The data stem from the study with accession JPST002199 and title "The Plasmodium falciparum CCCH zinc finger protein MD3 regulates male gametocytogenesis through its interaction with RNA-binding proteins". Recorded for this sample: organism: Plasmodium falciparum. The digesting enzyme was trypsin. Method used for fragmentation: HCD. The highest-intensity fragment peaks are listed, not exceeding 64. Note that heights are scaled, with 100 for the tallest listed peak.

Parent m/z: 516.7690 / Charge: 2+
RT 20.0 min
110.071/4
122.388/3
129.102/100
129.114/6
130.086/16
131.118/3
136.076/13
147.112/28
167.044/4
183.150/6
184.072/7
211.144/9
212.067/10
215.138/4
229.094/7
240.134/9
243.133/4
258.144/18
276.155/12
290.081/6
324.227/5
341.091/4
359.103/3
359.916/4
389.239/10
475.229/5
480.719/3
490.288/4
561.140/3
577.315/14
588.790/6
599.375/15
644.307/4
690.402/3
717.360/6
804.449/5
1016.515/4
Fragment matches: y1 +K (147.112) | y2 +E (276.155) | y3 +L (389.239) | y4 +T (490.288) | y5 +S (577.315) | y6 +L (690.402) | y7 +N (804.449) | b2 +NN (229.094) | b6 (644.307) | y1-18 (129.102) | y1-17 (130.086) | y2-18 (258.144) | b2-17 (212.067)
ID: NNNLSTLEK (0.99)
PTMs: none
Chemical formula: C42H73N13O17
Mass error: -1.2 ppm
Explained intensity: 63%
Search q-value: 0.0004
Precursor neutral mass: 1031.523 Da